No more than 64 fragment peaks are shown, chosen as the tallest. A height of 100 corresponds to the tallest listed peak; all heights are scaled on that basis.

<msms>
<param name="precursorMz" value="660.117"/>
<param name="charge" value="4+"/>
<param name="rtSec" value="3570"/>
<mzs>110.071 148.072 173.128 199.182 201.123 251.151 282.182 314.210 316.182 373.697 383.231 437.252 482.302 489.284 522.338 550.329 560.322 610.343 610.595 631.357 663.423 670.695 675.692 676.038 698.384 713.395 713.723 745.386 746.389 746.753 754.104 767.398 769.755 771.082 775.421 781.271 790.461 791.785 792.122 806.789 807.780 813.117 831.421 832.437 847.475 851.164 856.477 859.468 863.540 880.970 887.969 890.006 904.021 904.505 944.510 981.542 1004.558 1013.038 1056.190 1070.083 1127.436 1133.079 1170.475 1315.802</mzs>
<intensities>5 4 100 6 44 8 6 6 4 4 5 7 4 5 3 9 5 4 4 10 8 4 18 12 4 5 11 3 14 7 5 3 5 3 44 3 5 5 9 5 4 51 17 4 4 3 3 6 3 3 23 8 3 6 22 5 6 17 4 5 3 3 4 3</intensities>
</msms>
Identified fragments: y4+ 489.284, y5+ 560.322, y6+ 631.357, y6++ 316.182, y7+ 746.389, y7++ 373.697, y8+ 859.468, y14++ 745.386, y16++ 831.421, y17++ 887.969, y18++ 944.510, y19++ 1013.038, y19+++ 675.692, y20+++ 713.395, y22+++ 775.421, y23+++ 813.117, b2+ 201.123, b3+ 314.210, b8+ 863.540, b17++ 890.006, b4-H2O+ 383.231, b5-H2O+ 482.302, a2+ 173.128, int. IH 251.151, int. SVIH 437.252, Imm-H 110.071, y20+++ 13C 713.723
Best candidate: SLISVIHLITAARNM[Oxidation]AALDAADRAK
Assignment confidence: 0.99
Theoretical neutral mass: 2636.4432 Da
Share of listed intensity explained: 72%
Cleavages seen: 13 of 24
Protein match: CDP-diacylglycerol--inositol 3-phosphatidyltransferase (CDIPT, O14735)
Residues: 187-211
Protein's organism: Homo sapiens
Observed mass: 2636.439 Da

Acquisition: Species sampled: Homo sapiens. Protein cleavage by trypsin. Ion dissociation was performed by HCD.